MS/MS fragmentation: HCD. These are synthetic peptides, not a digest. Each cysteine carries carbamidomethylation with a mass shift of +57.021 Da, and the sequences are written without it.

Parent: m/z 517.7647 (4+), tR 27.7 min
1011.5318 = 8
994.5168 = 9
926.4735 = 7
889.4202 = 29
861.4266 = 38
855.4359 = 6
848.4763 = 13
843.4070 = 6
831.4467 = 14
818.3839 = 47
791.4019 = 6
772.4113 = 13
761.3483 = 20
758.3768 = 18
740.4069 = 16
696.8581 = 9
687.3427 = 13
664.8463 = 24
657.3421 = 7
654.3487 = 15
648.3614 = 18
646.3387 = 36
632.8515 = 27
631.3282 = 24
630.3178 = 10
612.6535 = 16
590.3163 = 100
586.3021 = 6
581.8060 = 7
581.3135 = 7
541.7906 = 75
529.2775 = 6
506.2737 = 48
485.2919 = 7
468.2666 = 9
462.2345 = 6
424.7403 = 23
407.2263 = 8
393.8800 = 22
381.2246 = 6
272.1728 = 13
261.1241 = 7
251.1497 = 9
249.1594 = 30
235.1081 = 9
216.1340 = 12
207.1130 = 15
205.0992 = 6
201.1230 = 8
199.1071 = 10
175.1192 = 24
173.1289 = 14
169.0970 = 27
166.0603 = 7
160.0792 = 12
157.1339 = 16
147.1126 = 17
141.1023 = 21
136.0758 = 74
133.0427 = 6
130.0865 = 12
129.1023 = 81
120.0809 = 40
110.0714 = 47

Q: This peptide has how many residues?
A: Length: 19 residues.

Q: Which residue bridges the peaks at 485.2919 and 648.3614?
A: Difference 163.0695, in line with tyrosine (Y) (residue mass 163.0633).

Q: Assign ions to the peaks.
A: 175.1192 = y1 +R, 272.1728 = y2 +P, 485.2919 = y4 +GR, 648.3614 = y5 +Y, 381.2246 = y6²⁺ +I, 848.4763 = y7 +S, 424.7403 = y7²⁺, 1011.5318 = y8 +Y, 506.2737 = y8²⁺, 541.7906 = y9²⁺ +A, 590.3163 = y10²⁺ +P, 393.8800 = y10³⁺, 654.3487 = y12²⁺ +GA, 612.6535 = y17³⁺, 646.3387 = b6, 761.3483 = b7 +D, 818.3839 = b8 +G, 889.4202 = b9 +A, 468.2666 = y4-NH3, 631.3282 = y5-NH3, 831.4467 = y7-NH3, 994.5168 = y8-NH3, 581.3135 = y10-H2O²⁺, 581.8060 = y10-NH3²⁺, 205.0992 = a2, 861.4266 = a9, 141.1023 = int. AP-CO, 169.0970 = int. AP, 173.1289 = int. TV-CO, 201.1230 = int. TV, 207.1130 = int. AY-CO, 235.1081 = int. AY, 136.0758 = Imm-Y

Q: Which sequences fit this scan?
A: MTVRGTDGAPAYSIYGRPR
Est. probability: 0.99
Close rivals: -

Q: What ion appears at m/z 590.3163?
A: The peak at m/z 590.3163 comes from y10²⁺, that is, the last 10 residues (PAYSIYGRPR), charge 2+.

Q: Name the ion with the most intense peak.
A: For m/z 590.3163, the assignment is y10²⁺: the last 10 residues (PAYSIYGRPR), charge 2+.

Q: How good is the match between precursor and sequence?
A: Error in ppm: -1.1 (calculated m/z 517.7653).

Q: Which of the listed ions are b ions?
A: b6, b7, b8 and b9.